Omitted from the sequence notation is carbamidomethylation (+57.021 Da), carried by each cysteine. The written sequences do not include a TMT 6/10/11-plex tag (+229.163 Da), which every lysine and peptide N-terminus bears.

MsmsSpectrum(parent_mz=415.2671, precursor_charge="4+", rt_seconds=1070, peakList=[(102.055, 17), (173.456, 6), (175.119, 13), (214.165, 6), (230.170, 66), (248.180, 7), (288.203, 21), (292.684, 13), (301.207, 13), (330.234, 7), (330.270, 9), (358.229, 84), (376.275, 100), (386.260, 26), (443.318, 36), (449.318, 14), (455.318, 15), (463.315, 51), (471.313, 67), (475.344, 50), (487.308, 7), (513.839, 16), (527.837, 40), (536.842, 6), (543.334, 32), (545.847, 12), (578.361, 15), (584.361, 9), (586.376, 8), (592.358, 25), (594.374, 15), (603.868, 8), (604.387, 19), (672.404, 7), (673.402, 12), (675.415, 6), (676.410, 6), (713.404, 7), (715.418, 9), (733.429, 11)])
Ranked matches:
#1 AGIPKEEVK: 99%
PTMs: only the fixed ones | Calculated monoisotopic mass: 1657.0383 Da | Intensity explained: 76% | Source protein: Acetyl-CoA acetyltransferase, mitochondrial (ACAT1, P24752) | Taxon: Homo sapiens | Precursor neutral mass: 1657.039 Da
Ion assignments: 376.275 y(1) | 358.229 b(2) | 471.313 b(3) | 230.170 intact tag | 463.315 b(5)²⁺ | 475.344 y(2) | 527.837 b(6)²⁺ | 443.318 a(3) | 592.358 b(7)²⁺ | 604.387 y(3) | 102.055 immonium E | 455.318 internal PK | 594.374 y(6)²⁺ | 301.207 b(1) | 545.847 y(5)²⁺ | 733.429 y(4) | 715.418 y(4)-H2O | 584.361 internal PKE | 586.376 y(3)-H2O | 713.404 internal PKEE | 487.308 internal KE | 330.234 a(2) | 536.842 y(5)-H2O²⁺

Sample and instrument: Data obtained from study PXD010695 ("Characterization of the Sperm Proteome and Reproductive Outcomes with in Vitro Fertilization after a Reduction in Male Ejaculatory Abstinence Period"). Taxon: Homo sapiens. Conditions of this sample: material: sperm from semen; clinical group: normal. enzyme=trypsin. The peptide ions were fragmented by HCD; the mass spectrometer was Orbitrap Fusion.